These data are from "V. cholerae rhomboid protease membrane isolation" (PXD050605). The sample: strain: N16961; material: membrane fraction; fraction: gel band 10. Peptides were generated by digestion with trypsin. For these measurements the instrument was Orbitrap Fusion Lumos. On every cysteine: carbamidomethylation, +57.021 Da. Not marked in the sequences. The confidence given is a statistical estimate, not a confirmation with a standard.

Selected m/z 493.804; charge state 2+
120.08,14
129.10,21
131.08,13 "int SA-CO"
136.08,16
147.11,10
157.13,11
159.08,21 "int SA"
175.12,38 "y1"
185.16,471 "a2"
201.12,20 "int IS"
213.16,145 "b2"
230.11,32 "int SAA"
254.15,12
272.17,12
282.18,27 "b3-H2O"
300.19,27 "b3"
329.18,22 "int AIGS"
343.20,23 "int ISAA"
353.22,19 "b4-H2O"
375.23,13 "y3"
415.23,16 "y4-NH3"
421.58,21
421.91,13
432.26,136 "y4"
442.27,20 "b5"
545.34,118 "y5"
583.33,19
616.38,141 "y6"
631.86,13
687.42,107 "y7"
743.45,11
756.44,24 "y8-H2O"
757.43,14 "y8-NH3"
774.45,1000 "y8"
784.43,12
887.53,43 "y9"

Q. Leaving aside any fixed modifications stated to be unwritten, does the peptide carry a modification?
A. Modifications to report: none.

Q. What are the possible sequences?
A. {"VISAAIGSLR": 0.99}